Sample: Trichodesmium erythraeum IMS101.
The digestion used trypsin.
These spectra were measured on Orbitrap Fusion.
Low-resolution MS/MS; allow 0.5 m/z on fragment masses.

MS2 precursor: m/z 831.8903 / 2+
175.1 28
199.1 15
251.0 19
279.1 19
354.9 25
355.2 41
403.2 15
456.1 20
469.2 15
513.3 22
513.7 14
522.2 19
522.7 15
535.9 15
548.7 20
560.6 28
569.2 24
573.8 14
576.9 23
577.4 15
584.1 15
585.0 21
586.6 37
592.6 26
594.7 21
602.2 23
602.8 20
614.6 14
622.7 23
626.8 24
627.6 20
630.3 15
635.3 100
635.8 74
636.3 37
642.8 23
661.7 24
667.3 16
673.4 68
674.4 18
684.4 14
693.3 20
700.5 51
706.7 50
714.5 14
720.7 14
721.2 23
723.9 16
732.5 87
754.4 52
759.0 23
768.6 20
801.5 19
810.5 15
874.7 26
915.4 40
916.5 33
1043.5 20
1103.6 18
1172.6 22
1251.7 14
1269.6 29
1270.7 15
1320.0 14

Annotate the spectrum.
175.1	y1
251.0	a2
279.1	b2
403.2	y3
522.2	y9(2+)
586.6	y10(2+)
602.2	b5-18
635.3	y11(2+)
673.4	y6
674.4	y6 isotope
801.5	y7
915.4	y8
1043.5	y9
1172.6	y10
1251.7	y11-18
1269.6	y11
1270.7	y11 isotope

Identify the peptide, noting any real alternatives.
- DYDPEQNKGNVLDR (almost certain)